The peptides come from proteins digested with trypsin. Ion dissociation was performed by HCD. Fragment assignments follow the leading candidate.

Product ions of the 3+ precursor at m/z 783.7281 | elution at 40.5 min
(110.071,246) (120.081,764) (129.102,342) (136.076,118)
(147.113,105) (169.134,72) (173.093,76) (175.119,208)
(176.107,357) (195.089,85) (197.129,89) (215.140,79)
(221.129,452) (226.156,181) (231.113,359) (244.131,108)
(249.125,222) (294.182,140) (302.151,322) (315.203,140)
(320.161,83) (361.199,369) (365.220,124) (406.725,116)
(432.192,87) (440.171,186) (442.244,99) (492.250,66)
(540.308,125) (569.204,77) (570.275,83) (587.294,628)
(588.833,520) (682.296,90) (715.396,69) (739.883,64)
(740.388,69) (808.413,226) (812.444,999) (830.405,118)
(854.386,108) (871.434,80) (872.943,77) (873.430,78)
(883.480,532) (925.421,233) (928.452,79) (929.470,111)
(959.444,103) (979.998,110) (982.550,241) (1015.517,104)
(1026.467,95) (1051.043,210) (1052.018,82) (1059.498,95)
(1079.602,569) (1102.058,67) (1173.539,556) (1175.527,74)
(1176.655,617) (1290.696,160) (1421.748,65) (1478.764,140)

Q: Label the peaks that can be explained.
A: 175.119 = y1; 361.199 = y2; 587.294 = y4; 715.396 = y5; 812.444 = y6; 406.725 = y6^2; 883.480 = y7; 442.244 = y7^2; 982.550 = y8; 1079.602 = y9; 540.308 = y9^2; 1176.655 = y10; 588.833 = y10^2; 1290.696 = y11; 1421.748 = y12; 1478.764 = y13; 739.883 = y13^2; 808.413 = y14^2; 872.943 = y15^2; 929.470 = y16^2; 979.998 = y17^2; 1015.517 = y18^2; 1051.043 = y19^2; 249.125 = b2; 320.161 = b3; 492.250 = b5; 871.434 = b8; 928.452 = b9; 1059.498 = b10; 1173.539 = b11; 570.275 = y4-17; 231.113 = b2-18; 302.151 = b3-18; 873.430 = b17-17^2; 221.129 = a2; 169.134 = int. PV-28; 173.093 = int. TA; 195.089 = int. HG; 197.129 = int. PV; 215.140 = int. TL; 226.156 = int. PK; 244.131 = int. TAA; 294.182 = int. PPV; 365.220 = int. PPVA; 440.171 = int. HGMN; 110.071 = imm. H; 120.081 = imm. F; 740.388 = y13^2 iso1

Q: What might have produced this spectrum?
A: FTAATLEHGMNPPVAPKPEWR 0.99